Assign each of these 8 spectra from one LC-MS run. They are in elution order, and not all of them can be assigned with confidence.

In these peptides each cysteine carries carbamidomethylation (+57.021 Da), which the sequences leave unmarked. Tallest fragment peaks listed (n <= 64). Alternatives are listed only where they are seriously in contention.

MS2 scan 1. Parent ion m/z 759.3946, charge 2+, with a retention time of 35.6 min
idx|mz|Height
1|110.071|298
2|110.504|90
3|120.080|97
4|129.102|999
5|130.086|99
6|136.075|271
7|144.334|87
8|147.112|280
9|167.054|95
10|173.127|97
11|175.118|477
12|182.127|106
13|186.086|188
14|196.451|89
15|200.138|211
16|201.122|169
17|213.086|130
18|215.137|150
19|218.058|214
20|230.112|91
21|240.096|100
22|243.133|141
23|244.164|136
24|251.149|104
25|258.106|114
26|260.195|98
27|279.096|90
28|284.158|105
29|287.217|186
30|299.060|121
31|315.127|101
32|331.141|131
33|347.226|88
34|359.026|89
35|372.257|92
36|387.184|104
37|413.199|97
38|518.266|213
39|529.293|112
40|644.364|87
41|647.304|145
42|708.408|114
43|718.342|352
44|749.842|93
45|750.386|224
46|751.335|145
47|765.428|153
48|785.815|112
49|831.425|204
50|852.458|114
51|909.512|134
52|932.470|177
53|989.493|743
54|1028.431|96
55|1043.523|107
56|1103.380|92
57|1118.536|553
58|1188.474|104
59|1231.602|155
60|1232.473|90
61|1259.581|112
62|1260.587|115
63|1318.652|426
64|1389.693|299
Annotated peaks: 175.12 -> y1 | 182.13 -> b2-H2O | 200.14 -> b2 | 387.18 -> internal SLEG | 518.27 -> y4 | 529.29 -> b5 | 647.30 -> y5 | 718.34 -> y6 | 750.39 -> precursor-H2O(2+) | 831.43 -> y7 | 932.47 -> y8 | 989.49 -> y9 | 1118.54 -> y10 | 1318.65 -> y12 | 1389.69 -> y13
What it could be:
* KASLEGTLAETQNR	99%
Calculated monoisotopic mass: 1516.7845 Da; Bond coverage: 10 of 13; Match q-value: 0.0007; Termini: one end was not made by the enzyme

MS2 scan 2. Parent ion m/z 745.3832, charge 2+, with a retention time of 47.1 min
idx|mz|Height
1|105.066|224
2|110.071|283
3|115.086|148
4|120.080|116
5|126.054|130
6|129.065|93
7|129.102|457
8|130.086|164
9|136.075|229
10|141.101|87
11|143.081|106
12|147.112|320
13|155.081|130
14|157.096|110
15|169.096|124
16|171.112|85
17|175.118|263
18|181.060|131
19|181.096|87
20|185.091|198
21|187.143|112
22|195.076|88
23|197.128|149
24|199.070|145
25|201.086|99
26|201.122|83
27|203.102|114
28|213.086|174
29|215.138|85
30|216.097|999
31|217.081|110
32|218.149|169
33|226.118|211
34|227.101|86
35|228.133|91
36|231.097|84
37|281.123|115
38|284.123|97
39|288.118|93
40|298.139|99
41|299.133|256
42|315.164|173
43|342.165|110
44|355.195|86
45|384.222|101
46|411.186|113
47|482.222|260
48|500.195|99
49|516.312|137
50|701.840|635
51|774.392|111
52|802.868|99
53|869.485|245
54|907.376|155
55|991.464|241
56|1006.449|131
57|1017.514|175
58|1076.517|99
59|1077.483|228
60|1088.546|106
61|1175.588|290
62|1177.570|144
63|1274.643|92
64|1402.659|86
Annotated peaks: 129.10 -> y1-H2O | 130.09 -> y1-NH3 | 147.11 -> y1 | 199.07 -> b2-NH3 | 201.12 -> y2-NH3 | 216.10 -> b2 | 218.15 -> y2 | 298.14 -> b3-NH3 | 315.16 -> b3 | 774.39 -> y7 | 1017.51 -> y10 | 1088.55 -> y11 | 1175.59 -> y12 | 1274.64 -> y13
What it could be:
* SQVSAGSVNVEVDAK	99%
Calculated monoisotopic mass: 1488.7420 Da; Bond coverage: 7 of 14; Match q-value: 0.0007

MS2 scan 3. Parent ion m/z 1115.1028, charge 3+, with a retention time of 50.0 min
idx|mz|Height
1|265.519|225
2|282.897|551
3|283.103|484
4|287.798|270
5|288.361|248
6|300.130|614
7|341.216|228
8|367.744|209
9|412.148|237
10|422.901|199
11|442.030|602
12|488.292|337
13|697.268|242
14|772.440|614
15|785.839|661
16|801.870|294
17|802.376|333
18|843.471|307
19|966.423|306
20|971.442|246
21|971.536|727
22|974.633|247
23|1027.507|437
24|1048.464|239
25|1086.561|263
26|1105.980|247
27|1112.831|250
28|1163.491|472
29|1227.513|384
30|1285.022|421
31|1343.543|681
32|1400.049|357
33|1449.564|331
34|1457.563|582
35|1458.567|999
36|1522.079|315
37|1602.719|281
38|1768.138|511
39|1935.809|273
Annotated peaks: 283.10 -> b3-NH3 | 300.13 -> b3 | 412.15 -> b4-NH3 | 488.29 -> y4 | 772.44 -> y7 | 801.87 -> y14(2+) | 802.38 -> y14(2+) M+1 | 843.47 -> y8 | 966.42 -> y17(2+) | 971.54 -> y9 | 1086.56 -> y10 | 1227.51 -> y21(2+) | 1285.02 -> y22(2+) | 1400.05 -> y24(2+) | 1457.56 -> y25(2+) | 1522.08 -> y26(2+) | 1602.72 -> y14
What it could be:
* GNQEDDDDEDDYAEEEEEEDQAGVQGQKR picked at isotope +1	90%
Calculated monoisotopic mass: 3341.2836 Da; Bond coverage: 12 of 28; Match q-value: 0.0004

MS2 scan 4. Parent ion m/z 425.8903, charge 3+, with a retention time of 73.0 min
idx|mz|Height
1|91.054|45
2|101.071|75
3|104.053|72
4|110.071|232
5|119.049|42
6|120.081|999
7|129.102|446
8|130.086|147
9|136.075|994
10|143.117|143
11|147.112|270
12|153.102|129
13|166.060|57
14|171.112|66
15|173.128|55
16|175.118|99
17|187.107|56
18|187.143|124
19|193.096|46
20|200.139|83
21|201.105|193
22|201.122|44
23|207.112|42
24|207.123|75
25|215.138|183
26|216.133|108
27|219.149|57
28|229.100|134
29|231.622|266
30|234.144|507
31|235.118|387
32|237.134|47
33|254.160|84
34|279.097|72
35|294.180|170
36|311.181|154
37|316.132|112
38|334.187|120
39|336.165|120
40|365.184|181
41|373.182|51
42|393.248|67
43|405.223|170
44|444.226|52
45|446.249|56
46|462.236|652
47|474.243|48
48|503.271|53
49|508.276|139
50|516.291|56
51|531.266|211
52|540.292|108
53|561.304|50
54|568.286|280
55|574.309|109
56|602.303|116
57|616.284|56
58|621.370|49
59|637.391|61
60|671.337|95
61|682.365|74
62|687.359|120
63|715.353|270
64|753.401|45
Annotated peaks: 104.05 -> Imm-M | 110.07 -> Imm-H | 120.08 -> Imm-F | 129.10 -> y1-H2O | 130.09 -> y1-NH3 | 136.08 -> Imm-Y | 143.12 -> internal VA-CO | 147.11 -> y1 | 171.11 -> internal VA | 201.11 -> internal PM-CO | 207.12 -> a2 | 216.13 -> y2-H2O | 229.10 -> internal PM | 231.62 -> y4(2+) | 234.14 -> y2 | 235.12 -> b2 | 237.13 -> internal HV | 316.13 -> internal PMS | 334.19 -> b3 | 365.18 -> y3 | 405.22 -> b4 | 444.23 -> y4-H2O | 462.24 -> y4 | 540.29 -> a5 | 561.30 -> y5 | 568.29 -> b5 | 687.36 -> a6 | 715.35 -> b6
What it could be:
* PHVAYFVPMSK	99%
Calculated monoisotopic mass: 1274.6482 Da; Bond coverage: 9 of 10; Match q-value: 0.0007

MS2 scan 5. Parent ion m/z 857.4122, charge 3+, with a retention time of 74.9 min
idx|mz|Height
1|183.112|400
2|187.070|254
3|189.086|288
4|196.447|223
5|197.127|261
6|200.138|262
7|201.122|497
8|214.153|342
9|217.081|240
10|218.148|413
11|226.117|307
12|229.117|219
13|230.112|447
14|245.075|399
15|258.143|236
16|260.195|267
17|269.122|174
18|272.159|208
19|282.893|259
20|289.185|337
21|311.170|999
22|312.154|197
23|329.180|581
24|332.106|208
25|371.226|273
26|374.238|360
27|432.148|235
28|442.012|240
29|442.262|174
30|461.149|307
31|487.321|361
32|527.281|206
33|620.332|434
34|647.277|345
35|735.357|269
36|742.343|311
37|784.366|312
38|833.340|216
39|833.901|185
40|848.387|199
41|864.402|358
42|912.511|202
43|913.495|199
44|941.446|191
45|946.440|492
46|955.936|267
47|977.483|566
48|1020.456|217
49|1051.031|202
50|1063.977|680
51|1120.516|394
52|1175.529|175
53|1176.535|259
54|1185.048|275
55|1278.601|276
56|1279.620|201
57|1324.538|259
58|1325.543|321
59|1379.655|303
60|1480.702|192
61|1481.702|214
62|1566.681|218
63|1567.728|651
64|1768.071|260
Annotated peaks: 183.11 -> b2-H2O | 189.09 -> internal ST | 201.12 -> b2 | 217.08 -> internal SE | 229.12 -> internal EV | 230.11 -> internal TQ | 245.08 -> internal ED | 311.17 -> b3-H2O | 312.15 -> b3-NH3 | 329.18 -> b3 | 332.11 -> internal SED | 442.26 -> b4 | 461.15 -> internal SEDE | 620.33 -> y5 | 735.36 -> y6 | 784.37 -> y14(2+) | 833.90 -> y15(2+) | 864.40 -> y7 | 955.94 -> y17(2+) | 977.48 -> y8 | 1020.46 -> y18(2+) | 1063.98 -> y19(2+) | 1120.52 -> y20(2+) | 1175.53 -> y21-H2O(2+) | 1278.60 -> y11 | 1379.66 -> y12 | 1480.70 -> y13 | 1481.70 -> y13 M+1 | 1567.73 -> y14
What it could be:
* VTQISEDEVSTTSDVLEDERTSK picked at isotope +2	99%
Calculated monoisotopic mass: 2567.2086 Da; Bond coverage: 14 of 22; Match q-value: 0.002

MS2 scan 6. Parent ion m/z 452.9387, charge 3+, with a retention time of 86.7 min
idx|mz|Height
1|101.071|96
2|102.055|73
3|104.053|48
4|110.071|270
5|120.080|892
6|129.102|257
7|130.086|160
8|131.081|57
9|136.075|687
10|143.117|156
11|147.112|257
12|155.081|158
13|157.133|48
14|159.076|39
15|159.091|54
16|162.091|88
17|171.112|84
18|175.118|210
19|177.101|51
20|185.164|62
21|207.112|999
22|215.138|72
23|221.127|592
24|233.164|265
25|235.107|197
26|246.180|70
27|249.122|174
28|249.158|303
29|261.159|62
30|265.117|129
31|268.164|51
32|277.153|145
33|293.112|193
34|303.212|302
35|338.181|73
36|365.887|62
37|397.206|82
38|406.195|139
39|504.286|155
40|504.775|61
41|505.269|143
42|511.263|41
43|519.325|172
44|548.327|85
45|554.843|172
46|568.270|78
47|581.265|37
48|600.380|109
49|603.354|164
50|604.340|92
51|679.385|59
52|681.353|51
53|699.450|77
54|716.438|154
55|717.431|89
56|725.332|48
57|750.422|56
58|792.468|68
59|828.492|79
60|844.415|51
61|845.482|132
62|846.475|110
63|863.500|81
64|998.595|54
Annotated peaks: 102.06 -> Imm-E | 120.08 -> Imm-F | 129.10 -> y1-H2O | 130.09 -> y1-NH3 | 147.11 -> y1 | 233.16 -> a2 | 261.16 -> b2 | 268.16 -> internal PGI | 365.89 -> y10(3+) | 397.21 -> internal PGIE | 548.33 -> y10(2+) | 600.38 -> y5 | 699.45 -> y6 | 828.49 -> y7 | 998.60 -> y9
What it could be:
* LFPGIEVTVRPK picked at isotope +1	85%
* TFAPGRPLSALVK	10%
Calculated monoisotopic mass: 1354.7973 Da; Bond coverage: 6 of 11; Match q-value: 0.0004

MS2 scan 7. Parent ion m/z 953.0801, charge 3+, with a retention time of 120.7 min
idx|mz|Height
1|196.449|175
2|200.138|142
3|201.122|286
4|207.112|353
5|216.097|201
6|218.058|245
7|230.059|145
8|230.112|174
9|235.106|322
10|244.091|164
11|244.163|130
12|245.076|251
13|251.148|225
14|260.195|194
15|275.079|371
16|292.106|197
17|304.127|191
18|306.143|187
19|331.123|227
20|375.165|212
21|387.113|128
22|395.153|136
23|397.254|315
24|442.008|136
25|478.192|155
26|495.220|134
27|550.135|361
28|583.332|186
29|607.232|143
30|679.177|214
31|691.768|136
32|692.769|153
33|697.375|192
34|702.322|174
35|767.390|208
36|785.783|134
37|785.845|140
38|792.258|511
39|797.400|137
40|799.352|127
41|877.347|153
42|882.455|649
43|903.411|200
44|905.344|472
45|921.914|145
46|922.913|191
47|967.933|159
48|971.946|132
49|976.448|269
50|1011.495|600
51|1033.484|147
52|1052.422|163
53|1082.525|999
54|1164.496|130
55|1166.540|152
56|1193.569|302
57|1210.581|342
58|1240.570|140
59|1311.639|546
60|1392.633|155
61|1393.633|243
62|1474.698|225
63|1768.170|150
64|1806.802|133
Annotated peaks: 207.11 -> internal FS-CO | 218.06 -> b2 | 230.11 -> internal TQ | 235.11 -> internal FS | 245.08 -> internal DE | 251.15 -> internal HL | 260.20 -> y2 | 275.08 -> b3 | 397.25 -> y3 | 550.14 -> b5 | 583.33 -> y4 | 679.18 -> b6 | 697.38 -> y5 | 792.26 -> b7 | 877.35 -> a8 | 882.46 -> y7 | 903.41 -> y15(2+) | 905.34 -> b8 | 967.93 -> y16-H2O(2+) | 1011.50 -> y8 | 1033.48 -> y17(2+) | 1082.53 -> y9 | 1193.57 -> y10-NH3 | 1210.58 -> y10 | 1311.64 -> y11 | 1474.70 -> y12
What it could be:
* CGGCDELIFSN[+0.9840]EYTQAEGQNWHLK	50%
* CGGCDELIFSNEYTQAEGQNWHLK picked at isotope +1	45%

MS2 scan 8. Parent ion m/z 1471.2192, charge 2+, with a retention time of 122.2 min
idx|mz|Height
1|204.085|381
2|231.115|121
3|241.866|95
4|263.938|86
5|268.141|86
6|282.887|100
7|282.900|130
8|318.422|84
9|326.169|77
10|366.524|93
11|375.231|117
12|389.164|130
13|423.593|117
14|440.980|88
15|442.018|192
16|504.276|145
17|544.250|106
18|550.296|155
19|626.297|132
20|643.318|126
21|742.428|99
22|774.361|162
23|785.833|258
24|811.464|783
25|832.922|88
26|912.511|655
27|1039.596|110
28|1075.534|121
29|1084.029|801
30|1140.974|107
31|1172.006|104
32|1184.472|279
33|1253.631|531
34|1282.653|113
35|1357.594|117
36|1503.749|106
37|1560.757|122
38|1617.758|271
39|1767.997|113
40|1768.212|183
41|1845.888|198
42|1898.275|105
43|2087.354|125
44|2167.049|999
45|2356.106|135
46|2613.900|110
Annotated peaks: 231.12 -> b2 | 375.23 -> y3 | 504.28 -> y4 | 626.30 -> b7-NH3 | 643.32 -> b7 | 774.36 -> b8 | 811.46 -> y7 | 912.51 -> y8 | 1084.03 -> y22(2+) | 1253.63 -> y11 | 1560.76 -> y14 | 1617.76 -> y15 | 2167.05 -> y22
What it could be:
* MVVGQAGMPGPAGGLGGSYPEDTPPIETVR picked at isotope +1	90%
Calculated monoisotopic mass: 2939.4157 Da; Bond coverage: 10 of 29; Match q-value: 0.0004

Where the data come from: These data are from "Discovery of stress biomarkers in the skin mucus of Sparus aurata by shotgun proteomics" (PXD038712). Source organism: Sparus aurata. Experimental condition: material: skin mucus; treatment: hypoxia. Protease: trypsin. MS used: Q Exactive.